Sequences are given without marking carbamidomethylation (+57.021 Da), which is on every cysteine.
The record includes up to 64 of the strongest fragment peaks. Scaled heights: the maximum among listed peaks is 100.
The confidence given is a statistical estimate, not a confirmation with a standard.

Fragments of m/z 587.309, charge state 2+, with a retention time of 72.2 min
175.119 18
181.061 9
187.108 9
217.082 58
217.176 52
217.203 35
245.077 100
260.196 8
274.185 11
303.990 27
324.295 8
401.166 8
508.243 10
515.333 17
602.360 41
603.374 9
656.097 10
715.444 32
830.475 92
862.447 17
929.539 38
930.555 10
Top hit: DEVDLSQLVR [0.99]
PTMs: none
Monoisotopic mass: 1172.6037 Da
Intensity explained: 66%
Bonds covered: 7 of 9
Taxon: Danio rerio
Neutral mass: 1172.603 Da
Assigned peaks:
mz,ion
175.119,y1
217.082,a2
245.077,b2
274.185,y2
515.333,y4
602.360,y5
715.444,y6
830.475,y7
929.539,y8

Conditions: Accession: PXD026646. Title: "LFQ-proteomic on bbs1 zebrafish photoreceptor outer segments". The sample derives from Danio rerio. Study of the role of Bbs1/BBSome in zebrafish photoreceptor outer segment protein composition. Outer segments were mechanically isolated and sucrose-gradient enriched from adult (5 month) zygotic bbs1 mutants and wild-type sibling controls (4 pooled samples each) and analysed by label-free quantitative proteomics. Sample details: material: photoreceptor outer segments (retina); genotype: bbs1 knockout; time: adult, 5 months; extract: sucrose gradient enriched outer segments. Digestion: trypsin. MS2 spectra: HCD, acquired on Q Exactive HF.